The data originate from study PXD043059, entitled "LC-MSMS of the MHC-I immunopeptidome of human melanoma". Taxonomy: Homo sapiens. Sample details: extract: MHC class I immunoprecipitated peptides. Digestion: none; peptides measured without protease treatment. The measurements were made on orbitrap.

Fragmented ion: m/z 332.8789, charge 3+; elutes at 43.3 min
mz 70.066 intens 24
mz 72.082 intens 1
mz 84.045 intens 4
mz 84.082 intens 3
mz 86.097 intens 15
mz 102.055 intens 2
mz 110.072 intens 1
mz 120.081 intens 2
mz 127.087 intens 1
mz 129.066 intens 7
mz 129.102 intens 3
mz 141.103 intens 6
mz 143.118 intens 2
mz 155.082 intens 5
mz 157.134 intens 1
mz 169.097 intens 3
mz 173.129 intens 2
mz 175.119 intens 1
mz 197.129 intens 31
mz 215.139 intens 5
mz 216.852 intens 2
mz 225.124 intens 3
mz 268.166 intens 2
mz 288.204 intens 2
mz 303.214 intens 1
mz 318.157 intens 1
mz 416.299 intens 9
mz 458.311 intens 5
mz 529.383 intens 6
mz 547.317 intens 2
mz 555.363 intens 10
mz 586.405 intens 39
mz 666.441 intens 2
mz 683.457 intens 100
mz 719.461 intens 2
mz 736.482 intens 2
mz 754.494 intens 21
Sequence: EIAPGIIRK
Est. probability: 99%
Share of listed intensity explained: 77%
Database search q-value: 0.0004
Source protein: Carbohydrate sulfotransferase 10 (CHST10, O43529)
Location: 216-224
Organism: Homo sapiens
Annotated peaks: 683.457: y6, 586.405: y5, 70.066: imm(P), 754.494: y7, 86.097: imm(L/I), 416.299: y3, 529.383: y4, 141.103: AP-CO internal, 215.139: a2, 155.082: PG internal, 84.045: imm(E-H2O), 169.097: AP internal, 225.124: b2-H2O, 84.082: imm(K-NH3), 129.102: y1-H2O, 268.166: PGI internal, 102.055: a1, 303.214: y2, 127.087: PG-CO internal